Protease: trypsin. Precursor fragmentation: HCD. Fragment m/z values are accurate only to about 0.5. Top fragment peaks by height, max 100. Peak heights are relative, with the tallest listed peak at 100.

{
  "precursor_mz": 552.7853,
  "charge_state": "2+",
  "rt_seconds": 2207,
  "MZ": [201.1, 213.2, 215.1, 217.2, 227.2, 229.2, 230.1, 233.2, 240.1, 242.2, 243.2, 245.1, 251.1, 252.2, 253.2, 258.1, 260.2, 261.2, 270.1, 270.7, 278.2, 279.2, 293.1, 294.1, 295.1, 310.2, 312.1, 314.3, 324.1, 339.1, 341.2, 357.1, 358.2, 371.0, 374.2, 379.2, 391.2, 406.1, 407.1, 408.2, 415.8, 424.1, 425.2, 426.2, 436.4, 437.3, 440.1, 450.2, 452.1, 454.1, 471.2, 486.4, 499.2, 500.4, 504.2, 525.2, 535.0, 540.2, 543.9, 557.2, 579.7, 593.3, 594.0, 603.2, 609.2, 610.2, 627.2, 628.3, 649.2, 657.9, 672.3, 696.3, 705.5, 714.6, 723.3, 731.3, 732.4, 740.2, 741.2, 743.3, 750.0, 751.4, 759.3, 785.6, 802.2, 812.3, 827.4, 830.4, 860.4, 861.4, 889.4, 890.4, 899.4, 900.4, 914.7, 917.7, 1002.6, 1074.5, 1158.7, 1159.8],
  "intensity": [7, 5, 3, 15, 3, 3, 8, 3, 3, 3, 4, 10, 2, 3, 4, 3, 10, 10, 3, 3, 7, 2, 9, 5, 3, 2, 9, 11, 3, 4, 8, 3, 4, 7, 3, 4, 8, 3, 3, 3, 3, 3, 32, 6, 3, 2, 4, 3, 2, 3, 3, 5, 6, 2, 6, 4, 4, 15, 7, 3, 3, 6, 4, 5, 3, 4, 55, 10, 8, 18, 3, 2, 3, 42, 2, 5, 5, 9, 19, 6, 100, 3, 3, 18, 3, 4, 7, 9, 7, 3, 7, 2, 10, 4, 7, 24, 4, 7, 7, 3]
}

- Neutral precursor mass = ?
  M = (m/z − 1.00728) × 2 = 1103.556 Da.

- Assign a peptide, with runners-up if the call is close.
  DEEQVLLMK (firm, 99%)

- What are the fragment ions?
  a2 = 217.2 | b2-H2O = 227.2 | b2 = 245.1 | y2-H2O = 260.2 | y2 = 278.2 | y3 = 391.2 | b6-H2O = 696.3 | b6 = 714.6 | b7 = 827.4

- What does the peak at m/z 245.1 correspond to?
  m/z 245.1 is assigned as b2, that is, the first 2 residues (DE), charge 1+.